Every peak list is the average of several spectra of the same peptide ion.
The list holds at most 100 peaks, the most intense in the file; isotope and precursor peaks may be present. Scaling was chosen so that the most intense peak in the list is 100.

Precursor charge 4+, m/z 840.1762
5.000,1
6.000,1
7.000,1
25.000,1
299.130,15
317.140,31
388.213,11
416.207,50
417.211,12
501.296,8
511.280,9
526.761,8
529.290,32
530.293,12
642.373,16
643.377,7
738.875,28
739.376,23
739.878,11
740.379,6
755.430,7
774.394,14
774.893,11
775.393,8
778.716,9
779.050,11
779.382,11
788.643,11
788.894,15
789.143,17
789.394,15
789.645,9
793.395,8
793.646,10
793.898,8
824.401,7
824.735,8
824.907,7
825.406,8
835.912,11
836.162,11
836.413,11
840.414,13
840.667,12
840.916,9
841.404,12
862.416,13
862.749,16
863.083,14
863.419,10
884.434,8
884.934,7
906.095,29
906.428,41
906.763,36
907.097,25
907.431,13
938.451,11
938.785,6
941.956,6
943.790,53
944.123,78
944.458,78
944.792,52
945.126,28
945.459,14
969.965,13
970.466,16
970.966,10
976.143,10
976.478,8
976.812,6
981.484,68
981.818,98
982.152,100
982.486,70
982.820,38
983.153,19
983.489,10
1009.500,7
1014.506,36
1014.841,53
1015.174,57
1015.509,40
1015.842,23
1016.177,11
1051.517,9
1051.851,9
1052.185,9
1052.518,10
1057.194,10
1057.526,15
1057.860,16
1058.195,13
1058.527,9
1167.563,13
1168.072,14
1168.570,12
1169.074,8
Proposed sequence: TSQVIIMNHPGQIGNGYAPVLDC(+57.02)HTSHIAVK
Conf.: almost certain, 99%
Monoisotopic mass: 3356.6758 Da
Order taken from the database: T1-S2, N8-H9, P10-I13, A18-D22, C23-H24, T25-K31
Annotated peaks:
- b3-H2O, 299.130
- b3, 317.140
- a4, 388.213
- b4, 416.207
- b4 M+1, 417.211
- a5, 501.296
- b5-H2O, 511.280
- y9 2+, 526.761
- b5, 529.290
- b5 M+1, 530.293
- b6, 642.373
- b6 M+1, 643.377
- b14 2+, 738.875
- b14 2+ M+1, 739.376
- b14 2+ M+2, 739.878
- b14 2+ M+3, 740.379
- y7, 755.430
- y14 2+, 774.394
- y14 2+ M+1, 774.893
- y14 2+ M+2, 775.393
- y22 3+, 778.716
- y22 3+ M+1, 779.050
- y22 3+ M+2, 779.382
- b16 2+, 824.401
- b16 2+ M+1, 824.907
- b16 2+ M+2, 825.406
- parent-NH3 4+, 835.912
- parent-NH3 4+ M+1, 836.162
- parent-NH3 4+ M+2, 836.413
- y24 3+, 862.416
- y24 3+ M+1, 862.749
- y24 3+ M+2, 863.083
- y24 3+ M+3, 863.419
- y16 2+, 884.434
- y16 2+ M+1, 884.934
- y25 3+, 906.095
- y25 3+ M+1, 906.428
- y25 3+ M+2, 906.763
- y25 3+ M+3, 907.097
- y26 3+, 943.790
- y26 3+ M+1, 944.123
- y26 3+ M+2, 944.458
- y26 3+ M+3, 944.792
- y18 2+, 969.965
- y18 2+ M+1, 970.466
- y18 2+ M+2, 970.966
- y27 3+, 981.484
- y27 3+ M+1, 981.818
- y27 3+ M+2, 982.152
- y27 3+ M+3, 982.486
- y29 3+, 1057.194
- y29 3+ M+1, 1057.526
- y29 3+ M+2, 1057.860
- y29 3+ M+3, 1058.195

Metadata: The origin of the sample is Zea mays. Fragmentation | CID.